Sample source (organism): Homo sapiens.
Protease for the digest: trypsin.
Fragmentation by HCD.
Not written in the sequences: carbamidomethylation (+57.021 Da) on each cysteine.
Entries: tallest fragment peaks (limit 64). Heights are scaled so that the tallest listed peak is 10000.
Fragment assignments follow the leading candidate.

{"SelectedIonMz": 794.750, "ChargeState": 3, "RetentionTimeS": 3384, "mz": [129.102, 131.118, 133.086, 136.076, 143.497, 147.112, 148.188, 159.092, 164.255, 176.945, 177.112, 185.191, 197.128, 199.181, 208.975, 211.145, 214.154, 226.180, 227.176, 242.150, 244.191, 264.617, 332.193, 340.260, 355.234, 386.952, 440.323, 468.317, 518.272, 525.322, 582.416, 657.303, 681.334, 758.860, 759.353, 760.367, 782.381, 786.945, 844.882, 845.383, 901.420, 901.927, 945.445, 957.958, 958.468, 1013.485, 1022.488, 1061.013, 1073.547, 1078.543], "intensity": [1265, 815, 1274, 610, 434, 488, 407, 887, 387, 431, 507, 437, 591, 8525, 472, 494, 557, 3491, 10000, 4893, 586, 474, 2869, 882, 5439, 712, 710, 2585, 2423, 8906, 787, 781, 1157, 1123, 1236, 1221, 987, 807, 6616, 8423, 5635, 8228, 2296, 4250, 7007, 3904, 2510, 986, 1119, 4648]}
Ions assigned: 129.10 [y1-H2O+], 136.08 [Imm-Y], 147.11 [y1+], 159.09 [Imm-W], 199.18 [a2+], 214.15 [internal-LQ-CO], 227.18 [b2+], 242.15 [internal-LQ], 332.19 [y3+], 340.26 [b3+], 355.23 [internal-LLQ], 440.32 [a4+], 468.32 [b4+], 518.27 [y4+], 657.30 [y10-NH3++], 681.33 [y5+], 758.86 [y12++], 782.38 [y6+], 844.88 [y14++], 845.38 [y14++ 13C], 901.42 [y15++], 901.93 [y15++ 13C], 945.45 [y7+], 957.96 [y16++], 958.47 [y16++ 13C], 1013.49 [y17-NH3++], 1073.55 [y8+], 1078.54 [y18++]
ID: ILLQLLGDADQEKYTYWGQK
Chance of being right: 99%
Modified residues: none; Intensity explained: 78%; Cleavages seen: 13 of 19; Protein match: Testis-expressed protein 13A (TEX13A, Q9BXU3); Protein's organism: Homo sapiens; Precursor neutral mass: 2381.228 Da; Order taken from the database: G7-D8, A9-E12, G18-Q19